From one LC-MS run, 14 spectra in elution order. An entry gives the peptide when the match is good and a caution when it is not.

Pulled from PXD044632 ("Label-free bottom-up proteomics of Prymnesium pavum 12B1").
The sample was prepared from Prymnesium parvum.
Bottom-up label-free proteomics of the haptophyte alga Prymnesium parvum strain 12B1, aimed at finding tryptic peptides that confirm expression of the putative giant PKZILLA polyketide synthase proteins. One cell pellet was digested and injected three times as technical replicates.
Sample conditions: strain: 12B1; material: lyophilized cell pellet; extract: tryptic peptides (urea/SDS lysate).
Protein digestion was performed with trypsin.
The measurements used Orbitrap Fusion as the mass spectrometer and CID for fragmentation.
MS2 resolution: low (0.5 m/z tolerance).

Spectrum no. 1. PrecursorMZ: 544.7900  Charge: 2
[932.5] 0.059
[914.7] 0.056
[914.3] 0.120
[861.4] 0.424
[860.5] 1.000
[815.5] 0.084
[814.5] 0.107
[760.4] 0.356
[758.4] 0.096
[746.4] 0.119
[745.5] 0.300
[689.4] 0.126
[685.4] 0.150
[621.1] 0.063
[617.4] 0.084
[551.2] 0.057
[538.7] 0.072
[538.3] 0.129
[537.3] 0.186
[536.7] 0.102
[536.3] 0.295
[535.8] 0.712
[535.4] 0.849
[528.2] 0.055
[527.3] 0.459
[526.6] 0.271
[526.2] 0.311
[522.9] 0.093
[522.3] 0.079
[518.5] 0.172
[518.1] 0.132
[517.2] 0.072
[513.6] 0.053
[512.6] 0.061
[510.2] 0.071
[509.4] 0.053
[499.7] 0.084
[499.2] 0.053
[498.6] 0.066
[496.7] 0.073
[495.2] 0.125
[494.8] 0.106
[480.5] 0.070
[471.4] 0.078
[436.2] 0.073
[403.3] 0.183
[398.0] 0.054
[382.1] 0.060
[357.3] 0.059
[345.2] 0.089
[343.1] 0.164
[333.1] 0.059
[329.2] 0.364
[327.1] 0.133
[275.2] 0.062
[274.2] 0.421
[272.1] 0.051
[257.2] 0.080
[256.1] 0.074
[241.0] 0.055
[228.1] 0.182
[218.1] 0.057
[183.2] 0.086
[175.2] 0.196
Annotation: 860.5 = y7, 535.4 = precursor-H2O++, 861.4 = y7 isotope, 274.2 = y2, 745.5 = y6, 175.2 = y1, 403.3 = y3, 228.1 = b2, 343.1 = b3, 685.4 = b6, 746.4 = y6 isotope, 814.5 = b7, 494.8 = y8++, 617.4 = y5, 257.2 = y2-NH3, 471.4 = b4, 256.1 = y2-H2O
Candidates, best first:
  VKDQVDEVR selected as M+1 (prob. 99%)
Modified residues: none

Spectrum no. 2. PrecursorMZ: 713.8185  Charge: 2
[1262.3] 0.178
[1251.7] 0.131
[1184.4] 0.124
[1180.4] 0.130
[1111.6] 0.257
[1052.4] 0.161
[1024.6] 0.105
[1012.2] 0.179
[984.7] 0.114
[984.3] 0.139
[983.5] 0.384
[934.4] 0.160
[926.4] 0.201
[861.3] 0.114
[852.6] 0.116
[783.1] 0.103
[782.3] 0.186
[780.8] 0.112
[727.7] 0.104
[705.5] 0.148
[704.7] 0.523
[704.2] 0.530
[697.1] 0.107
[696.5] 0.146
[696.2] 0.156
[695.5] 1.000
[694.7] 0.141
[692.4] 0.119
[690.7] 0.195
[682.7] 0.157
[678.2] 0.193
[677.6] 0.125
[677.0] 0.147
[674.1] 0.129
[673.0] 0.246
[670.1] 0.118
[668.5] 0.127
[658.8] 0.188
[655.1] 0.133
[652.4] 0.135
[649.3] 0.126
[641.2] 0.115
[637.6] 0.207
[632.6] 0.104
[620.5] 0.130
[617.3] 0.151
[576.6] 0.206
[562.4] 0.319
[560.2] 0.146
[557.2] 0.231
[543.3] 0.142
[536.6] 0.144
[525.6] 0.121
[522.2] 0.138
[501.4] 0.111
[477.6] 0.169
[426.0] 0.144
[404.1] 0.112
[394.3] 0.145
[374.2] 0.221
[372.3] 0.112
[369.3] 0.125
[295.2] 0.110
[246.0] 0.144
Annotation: 704.2 = precursor-H2O++, 983.5 = y11, 562.4 = y6, 1111.6 = y12, 557.2 = b7, 926.4 = y10, 782.3 = y8, 246.0 = y2, 426.0 = b5-NH3, 1251.7 = b15, 1180.4 = b14, 620.5 = y14++, 404.1 = y4, 783.1 = y8 isotope
Candidates, best first:
  GEGAQGGSGYGTSAAR selected as M+1 (prob. 99%)
Modified residues: none

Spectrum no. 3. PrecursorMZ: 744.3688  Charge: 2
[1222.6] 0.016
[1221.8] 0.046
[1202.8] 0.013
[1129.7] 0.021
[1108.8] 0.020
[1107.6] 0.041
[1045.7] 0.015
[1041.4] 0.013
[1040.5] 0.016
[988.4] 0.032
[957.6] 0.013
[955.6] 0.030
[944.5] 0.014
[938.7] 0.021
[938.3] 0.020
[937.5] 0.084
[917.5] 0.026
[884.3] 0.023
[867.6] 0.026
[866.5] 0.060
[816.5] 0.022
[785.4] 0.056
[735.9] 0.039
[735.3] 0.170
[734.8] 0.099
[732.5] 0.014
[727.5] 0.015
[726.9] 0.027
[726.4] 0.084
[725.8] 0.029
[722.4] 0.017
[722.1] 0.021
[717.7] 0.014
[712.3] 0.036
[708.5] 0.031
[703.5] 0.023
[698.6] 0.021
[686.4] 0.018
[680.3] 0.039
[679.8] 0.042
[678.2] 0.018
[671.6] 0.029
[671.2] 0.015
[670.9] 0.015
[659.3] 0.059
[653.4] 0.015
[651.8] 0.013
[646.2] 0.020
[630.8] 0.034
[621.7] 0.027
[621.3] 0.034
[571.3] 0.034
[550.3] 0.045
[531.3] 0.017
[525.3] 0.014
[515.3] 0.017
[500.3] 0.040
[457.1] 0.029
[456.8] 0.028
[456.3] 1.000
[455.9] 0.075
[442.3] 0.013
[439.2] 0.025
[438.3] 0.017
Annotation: 734.8 = precursor-H2O++, 937.5 = y8, 866.5 = y7, 1221.8 = y11, 550.3 = b6, 1107.6 = y10, 621.3 = b7, 708.5 = y13++, 867.6 = y7 isotope, 722.4 = b8, 1222.6 = y11 isotope
Candidates, best first:
  AGHNGLATSFLNER selected as M+1 (prob. 99%)
Modified residues: none

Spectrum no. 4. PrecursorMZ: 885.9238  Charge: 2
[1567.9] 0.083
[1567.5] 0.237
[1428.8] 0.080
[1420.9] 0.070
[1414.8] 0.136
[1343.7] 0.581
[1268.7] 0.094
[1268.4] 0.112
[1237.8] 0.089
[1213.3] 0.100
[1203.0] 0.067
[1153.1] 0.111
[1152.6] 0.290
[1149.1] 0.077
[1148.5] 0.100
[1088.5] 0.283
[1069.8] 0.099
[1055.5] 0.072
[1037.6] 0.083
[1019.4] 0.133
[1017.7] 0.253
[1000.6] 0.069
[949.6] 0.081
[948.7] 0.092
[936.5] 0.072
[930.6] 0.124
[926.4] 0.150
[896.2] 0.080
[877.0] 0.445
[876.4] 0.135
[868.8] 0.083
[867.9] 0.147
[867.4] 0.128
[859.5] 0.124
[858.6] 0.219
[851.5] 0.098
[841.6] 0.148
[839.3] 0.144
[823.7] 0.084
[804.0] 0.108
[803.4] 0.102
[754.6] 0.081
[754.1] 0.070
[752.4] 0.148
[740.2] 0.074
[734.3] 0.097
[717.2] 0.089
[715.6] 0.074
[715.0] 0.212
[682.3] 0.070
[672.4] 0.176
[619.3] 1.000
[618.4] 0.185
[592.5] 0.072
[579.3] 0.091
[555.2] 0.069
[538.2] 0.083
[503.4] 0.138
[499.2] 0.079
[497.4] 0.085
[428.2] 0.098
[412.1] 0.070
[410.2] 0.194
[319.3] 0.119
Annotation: 877.0 = precursor-H2O++, 1017.7 = y10, 715.0 = y14++, 618.4 = y6, 841.6 = y8-H2O or b8, 503.4 = y5, 859.5 = y8, 930.6 = y9, 319.3 = y3, 1268.7 = b12, 538.2 = b5-NH3, 1567.9 = b15, 1428.8 = y14, 555.2 = b5, 1000.6 = y10-NH3
Candidates, best first:
  [Formyl]-EANPDKASALQDAIDGK (prob. 85%)
Modified residues: formylation on the N-terminus

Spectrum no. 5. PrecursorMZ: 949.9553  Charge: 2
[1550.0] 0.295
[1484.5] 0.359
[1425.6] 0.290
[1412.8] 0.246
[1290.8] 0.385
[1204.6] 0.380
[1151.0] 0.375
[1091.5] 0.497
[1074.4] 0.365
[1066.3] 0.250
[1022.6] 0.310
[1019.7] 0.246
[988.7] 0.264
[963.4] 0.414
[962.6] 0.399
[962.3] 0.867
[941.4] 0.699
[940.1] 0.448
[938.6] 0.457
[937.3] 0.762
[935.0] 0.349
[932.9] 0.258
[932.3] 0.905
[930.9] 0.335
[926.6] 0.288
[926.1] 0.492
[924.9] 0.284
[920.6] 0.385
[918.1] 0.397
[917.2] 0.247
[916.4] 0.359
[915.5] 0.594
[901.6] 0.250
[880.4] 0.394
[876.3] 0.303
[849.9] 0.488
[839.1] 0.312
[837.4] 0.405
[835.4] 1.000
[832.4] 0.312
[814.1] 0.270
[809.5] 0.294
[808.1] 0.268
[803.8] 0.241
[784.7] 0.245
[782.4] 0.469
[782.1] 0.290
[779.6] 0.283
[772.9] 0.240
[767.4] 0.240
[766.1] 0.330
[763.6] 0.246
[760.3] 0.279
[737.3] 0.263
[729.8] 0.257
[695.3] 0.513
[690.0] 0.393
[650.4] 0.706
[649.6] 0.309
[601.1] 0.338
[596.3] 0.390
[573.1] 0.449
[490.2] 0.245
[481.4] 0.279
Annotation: -
Candidates, best first: not identified

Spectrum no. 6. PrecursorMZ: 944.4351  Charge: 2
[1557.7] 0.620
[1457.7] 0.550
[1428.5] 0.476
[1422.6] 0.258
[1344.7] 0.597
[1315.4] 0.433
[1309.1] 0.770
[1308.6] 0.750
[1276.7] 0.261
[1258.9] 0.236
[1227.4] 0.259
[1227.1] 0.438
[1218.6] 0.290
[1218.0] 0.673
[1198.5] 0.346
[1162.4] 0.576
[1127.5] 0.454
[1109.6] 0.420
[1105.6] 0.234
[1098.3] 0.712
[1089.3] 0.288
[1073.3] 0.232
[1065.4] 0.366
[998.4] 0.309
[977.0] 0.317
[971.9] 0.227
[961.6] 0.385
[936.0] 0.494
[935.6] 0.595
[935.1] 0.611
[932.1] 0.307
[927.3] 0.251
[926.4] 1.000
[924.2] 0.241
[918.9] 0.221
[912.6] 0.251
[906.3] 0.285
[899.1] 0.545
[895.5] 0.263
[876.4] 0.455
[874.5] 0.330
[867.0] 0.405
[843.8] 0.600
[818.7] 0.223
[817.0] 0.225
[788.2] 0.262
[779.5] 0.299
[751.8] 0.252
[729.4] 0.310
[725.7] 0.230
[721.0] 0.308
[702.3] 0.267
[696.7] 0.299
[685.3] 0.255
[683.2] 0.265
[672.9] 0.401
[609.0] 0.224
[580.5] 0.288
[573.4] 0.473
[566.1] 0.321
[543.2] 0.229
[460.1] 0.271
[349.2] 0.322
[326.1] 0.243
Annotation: 1557.7 = b14, 935.1 = precursor-H2O++, 1344.7 = y12, 1457.7 = y13, 1428.5 = b13, 573.4 = y5, 876.4 = y8, 1127.5 = y10, 1315.4 = b12, 672.9 = y12++, 729.4 = y13++, 779.5 = b14++, 460.1 = y4
Candidates, best first:
  VMAEIGC[Carbamidomethyl]NHMGDLEIAK (prob. 70%)

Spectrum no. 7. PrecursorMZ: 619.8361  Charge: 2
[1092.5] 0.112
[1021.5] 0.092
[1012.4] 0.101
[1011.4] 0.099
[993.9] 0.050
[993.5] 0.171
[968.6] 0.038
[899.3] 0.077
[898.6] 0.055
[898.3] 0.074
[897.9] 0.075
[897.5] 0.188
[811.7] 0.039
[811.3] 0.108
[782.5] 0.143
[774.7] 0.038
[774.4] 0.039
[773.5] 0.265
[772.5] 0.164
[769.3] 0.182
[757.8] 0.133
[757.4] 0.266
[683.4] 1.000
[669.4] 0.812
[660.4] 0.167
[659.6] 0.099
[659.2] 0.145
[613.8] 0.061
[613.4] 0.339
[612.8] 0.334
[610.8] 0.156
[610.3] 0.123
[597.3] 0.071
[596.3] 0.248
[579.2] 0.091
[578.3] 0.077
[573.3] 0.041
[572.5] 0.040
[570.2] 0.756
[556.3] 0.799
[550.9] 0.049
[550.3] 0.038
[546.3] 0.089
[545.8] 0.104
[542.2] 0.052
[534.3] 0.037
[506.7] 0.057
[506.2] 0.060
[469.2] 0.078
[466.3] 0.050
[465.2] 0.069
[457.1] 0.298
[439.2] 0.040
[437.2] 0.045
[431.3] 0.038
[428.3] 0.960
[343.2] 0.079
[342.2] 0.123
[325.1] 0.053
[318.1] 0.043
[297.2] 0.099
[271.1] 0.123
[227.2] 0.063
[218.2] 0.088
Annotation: 683.4 = b7, 428.3 = y4, 669.4 = y6, 556.3 = y5, 570.2 = b6, 457.1 = b5, 897.5 = y8, 993.5 = a10, 610.8 = precursor-H2O++, 782.5 = y7, 342.2 = b4, 271.1 = b3, 1092.5 = b11, 811.3 = b8, 1021.5 = b10, 218.2 = y2, 325.1 = b4-NH3, 542.2 = a6, 439.2 = b5-H2O, 968.6 = y9
Candidates, best first:
  [Formyl]-NAGADIIQPIAK (prob. 90%)
Modified residues: formylation on the N-terminus

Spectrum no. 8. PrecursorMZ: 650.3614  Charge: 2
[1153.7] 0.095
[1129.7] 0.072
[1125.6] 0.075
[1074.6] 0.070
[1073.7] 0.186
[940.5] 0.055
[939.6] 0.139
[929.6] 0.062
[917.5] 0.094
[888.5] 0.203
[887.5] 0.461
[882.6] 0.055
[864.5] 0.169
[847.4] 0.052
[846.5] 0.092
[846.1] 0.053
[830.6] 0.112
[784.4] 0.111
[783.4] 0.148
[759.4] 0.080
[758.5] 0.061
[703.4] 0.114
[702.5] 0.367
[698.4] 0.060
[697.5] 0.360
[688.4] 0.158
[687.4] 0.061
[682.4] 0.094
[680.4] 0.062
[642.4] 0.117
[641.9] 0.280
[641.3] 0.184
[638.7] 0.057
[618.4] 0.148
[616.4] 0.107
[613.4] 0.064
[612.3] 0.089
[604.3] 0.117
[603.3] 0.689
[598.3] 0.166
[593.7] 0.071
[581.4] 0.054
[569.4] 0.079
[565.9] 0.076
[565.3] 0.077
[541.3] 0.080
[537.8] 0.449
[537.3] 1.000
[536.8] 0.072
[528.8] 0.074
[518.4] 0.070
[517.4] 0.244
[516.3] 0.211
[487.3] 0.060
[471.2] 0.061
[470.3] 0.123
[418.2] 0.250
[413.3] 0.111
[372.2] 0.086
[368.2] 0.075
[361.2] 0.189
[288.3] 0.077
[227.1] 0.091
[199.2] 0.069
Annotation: 418.2 = y4, 517.4 = y5, 361.2 = y3, 641.3 = precursor-H2O++, 864.5 = b9-H2O, 618.4 = y6, 783.4 = b8, 939.6 = b10, 917.5 = y9, 682.4 = b7, 846.5 = y8, 541.3 = a6, 569.4 = b6, 565.3 = y11++, 1125.6 = b12, 1129.7 = y11, 518.4 = y5 isotope, 882.6 = b9, 940.5 = b10 isotope, 847.4 = y8 isotope
Candidates, best first:
  AVVLADLTVGGER (prob. 98%)
Modified residues: none

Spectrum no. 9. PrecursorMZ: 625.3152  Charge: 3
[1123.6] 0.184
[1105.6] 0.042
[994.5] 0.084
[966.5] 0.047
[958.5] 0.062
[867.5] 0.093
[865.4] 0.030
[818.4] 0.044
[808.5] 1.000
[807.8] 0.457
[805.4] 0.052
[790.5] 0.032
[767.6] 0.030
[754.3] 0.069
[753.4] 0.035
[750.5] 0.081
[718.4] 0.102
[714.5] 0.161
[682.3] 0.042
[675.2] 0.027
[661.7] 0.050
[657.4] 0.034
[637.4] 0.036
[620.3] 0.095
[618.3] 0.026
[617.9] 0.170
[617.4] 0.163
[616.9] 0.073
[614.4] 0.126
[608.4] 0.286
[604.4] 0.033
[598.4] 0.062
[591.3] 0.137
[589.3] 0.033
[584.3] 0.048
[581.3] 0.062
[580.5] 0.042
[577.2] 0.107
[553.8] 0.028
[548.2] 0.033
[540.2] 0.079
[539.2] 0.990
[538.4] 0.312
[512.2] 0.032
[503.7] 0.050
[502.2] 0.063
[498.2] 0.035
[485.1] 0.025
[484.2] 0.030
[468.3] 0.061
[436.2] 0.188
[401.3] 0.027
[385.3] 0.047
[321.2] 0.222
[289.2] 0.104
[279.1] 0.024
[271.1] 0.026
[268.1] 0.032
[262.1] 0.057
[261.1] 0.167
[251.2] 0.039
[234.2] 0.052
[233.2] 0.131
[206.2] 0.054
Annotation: 539.2 = y9++, 718.4 = b13-H2O++, 754.3 = y13++, 818.4 = y14++, 548.2 = y4, 484.2 = b9++
Candidates, best first:
  VHKVAMEATTKQEEDR selected as M+2 (prob. 75%)

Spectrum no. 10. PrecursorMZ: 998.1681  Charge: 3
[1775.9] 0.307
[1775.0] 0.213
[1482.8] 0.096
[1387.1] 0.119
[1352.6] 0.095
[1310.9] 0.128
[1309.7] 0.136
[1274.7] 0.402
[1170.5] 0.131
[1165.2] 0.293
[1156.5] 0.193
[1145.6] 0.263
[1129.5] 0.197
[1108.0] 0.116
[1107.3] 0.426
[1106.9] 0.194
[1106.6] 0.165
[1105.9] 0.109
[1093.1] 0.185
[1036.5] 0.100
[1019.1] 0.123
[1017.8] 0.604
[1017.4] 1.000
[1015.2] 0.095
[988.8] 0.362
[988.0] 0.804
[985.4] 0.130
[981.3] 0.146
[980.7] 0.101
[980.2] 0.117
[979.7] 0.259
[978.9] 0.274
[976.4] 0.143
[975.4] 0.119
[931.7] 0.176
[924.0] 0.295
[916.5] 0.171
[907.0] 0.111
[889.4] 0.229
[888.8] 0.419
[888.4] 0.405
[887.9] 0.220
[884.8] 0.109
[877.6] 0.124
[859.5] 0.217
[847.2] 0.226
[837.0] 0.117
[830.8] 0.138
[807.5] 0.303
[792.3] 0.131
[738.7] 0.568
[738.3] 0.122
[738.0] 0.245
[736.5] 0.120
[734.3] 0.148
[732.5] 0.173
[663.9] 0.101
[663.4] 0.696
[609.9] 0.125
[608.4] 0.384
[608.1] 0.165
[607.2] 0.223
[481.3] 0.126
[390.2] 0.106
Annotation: 1017.4 = y9, 988.0 = b21++, 663.4 = y5, 1274.7 = y11, 807.5 = b9, 924.0 = b20++, 1165.2 = b25++, 1145.6 = y10, 859.5 = b19++, 1129.5 = b24++, 1093.1 = y21++, 734.3 = y6, 481.3 = b5 or b11++, 736.5 = b8, 1036.5 = b22++, 1352.6 = b28++
Candidates, best first:
  KALPAPSAAPGTLGDGEALEQPDAAPDYLR selected as M+1 (prob. 90%)
Modified residues: none

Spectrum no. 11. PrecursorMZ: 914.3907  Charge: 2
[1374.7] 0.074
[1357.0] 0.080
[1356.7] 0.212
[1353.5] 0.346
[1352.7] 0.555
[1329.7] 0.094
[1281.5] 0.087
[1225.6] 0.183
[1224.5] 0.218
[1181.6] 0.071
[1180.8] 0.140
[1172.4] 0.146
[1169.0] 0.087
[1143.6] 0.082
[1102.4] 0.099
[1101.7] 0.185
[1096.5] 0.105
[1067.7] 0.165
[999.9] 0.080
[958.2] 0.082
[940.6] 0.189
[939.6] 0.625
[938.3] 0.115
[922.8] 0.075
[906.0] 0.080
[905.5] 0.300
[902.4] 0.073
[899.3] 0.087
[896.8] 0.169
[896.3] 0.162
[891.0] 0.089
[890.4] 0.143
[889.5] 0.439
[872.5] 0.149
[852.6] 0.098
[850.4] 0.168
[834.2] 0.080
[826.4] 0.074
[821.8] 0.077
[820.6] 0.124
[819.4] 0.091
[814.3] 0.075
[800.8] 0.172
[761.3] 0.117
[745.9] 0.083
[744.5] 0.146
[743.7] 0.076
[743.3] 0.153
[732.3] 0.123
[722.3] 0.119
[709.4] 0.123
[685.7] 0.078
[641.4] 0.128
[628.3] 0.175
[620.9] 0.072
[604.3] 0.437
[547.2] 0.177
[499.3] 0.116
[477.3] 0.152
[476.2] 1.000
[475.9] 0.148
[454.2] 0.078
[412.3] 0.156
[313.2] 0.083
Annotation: 476.2 = y4, 1352.7 = b14, 604.3 = y6, 905.5 = precursor-H2O++, 1224.5 = b12, 1225.6 = b12 isotope, 547.2 = y5, 850.4 = b7-NH3, 477.3 = y4 isotope, 732.3 = y8, 938.3 = b8, 1096.5 = b10, 819.4 = y9, 1281.5 = b13
Candidates, best first:
  C[Pyro-carbamidomethyl]IMSTYQAASGAGAPGM[Oxidation]R (prob. 25%)
  C[Pyro-carbamidomethyl]IMSTYQAASGAGAP[Oxidation]GMR (prob. 15%)
The site of the modification is ambiguous.

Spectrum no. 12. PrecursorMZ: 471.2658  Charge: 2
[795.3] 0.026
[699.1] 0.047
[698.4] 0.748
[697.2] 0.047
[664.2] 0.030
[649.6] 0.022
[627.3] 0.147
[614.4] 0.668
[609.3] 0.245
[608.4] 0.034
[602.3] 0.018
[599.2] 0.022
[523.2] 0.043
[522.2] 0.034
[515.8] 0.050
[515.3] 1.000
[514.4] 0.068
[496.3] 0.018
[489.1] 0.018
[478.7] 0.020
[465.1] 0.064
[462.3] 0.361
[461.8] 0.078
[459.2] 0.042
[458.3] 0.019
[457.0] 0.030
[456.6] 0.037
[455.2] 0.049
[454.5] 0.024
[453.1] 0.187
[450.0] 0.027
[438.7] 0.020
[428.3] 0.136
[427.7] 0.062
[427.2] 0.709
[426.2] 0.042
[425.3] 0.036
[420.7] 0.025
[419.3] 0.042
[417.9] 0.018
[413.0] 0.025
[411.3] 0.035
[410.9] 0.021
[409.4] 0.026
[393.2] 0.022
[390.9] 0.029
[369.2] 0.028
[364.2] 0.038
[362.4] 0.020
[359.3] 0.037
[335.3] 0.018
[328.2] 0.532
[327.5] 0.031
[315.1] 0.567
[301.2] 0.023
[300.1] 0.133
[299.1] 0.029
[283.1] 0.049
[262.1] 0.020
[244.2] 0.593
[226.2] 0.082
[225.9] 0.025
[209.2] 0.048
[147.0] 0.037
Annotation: 515.3 = y5, 698.4 = b7, 427.2 = b4, 614.4 = y6, 244.2 = y2, 315.1 = y3, 328.2 = b3, 462.3 = precursor-H2O++, 609.3 = b6-H2O, 627.3 = b6, 428.3 = y4, 300.1 = a3, 226.2 = y2-H2O, 514.4 = b5, 147.0 = y1, 411.3 = y4-NH3, 496.3 = b5-H2O
Candidates, best first:
  [Formyl]-ADLVSLAPK (prob. 90%)
Modified residues: formylation on the N-terminus

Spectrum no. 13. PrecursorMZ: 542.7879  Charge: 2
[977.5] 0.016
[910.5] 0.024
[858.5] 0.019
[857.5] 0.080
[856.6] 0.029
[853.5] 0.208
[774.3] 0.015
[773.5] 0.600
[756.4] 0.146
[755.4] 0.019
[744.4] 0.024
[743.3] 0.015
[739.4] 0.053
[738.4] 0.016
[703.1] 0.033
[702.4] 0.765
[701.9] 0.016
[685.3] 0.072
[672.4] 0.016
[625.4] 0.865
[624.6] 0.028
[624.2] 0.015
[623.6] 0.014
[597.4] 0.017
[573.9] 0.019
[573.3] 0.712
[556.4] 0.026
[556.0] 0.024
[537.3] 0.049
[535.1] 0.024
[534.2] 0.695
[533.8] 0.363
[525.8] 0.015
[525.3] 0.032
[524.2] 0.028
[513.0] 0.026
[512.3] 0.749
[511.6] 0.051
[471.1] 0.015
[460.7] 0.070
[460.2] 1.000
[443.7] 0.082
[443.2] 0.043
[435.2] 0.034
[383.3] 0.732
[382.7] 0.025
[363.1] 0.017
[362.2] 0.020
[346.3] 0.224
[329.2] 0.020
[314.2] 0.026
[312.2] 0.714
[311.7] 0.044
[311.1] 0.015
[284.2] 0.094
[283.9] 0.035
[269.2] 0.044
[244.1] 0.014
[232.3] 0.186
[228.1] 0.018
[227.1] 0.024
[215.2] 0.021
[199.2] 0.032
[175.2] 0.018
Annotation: 460.2 = y4, 625.4 = b6, 702.4 = y6, 512.3 = b5, 383.3 = b4, 312.2 = b3, 573.3 = y5, 773.5 = y7, 533.8 = precursor-H2O++, 346.3 = y3, 853.5 = b8, 232.3 = y2, 756.4 = y7-NH3, 284.2 = a3, 443.7 = y8++, 685.3 = y6-NH3, 739.4 = b7, 443.2 = y4-NH3, 199.2 = b2, 556.4 = y5-NH3, 910.5 = b9, 215.2 = y2-NH3, 329.2 = y3-NH3, 175.2 = y1, 774.3 = y7 isotope
Candidates, best first:
  [Formyl]-GLLAEINNGR (prob. 70%)
  [Formyl]-GLIAELNNGR (prob. 20%)
Leucine and isoleucine cannot be told apart here.

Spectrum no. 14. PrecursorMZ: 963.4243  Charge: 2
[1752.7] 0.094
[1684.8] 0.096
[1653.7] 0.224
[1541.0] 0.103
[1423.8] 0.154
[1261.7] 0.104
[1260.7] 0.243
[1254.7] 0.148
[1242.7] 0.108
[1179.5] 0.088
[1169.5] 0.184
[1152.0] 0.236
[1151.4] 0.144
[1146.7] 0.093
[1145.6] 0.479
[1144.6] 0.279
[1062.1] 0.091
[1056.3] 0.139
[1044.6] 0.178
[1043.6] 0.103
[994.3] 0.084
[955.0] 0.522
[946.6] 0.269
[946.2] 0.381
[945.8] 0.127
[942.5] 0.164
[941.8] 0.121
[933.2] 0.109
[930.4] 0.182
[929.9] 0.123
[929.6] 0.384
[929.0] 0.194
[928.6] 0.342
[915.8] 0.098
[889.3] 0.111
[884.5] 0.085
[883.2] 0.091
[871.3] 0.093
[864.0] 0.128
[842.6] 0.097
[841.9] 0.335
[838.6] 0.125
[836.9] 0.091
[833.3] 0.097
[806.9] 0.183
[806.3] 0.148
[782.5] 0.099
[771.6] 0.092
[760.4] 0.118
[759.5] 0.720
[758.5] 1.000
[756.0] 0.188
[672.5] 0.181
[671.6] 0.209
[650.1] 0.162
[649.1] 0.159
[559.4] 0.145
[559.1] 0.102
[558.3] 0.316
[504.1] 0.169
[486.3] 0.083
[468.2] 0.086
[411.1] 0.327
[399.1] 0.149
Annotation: 758.5 = y6, 928.6 = y8, 411.1 = y3, 558.3 = y4, 1144.6 = y10, 671.6 = y5, 504.1 = b5, 649.1 = b6-H2O, 399.1 = b4-H2O, 1242.7 = y11-NH3, 1043.6 = y9, 782.5 = b7, 883.2 = b8, 486.3 = b5-H2O
Candidates, best first:
  [Formyl]-TDGDSYDTDGISLFHVR (prob. 90%)
Modified residues: formylation on the N-terminus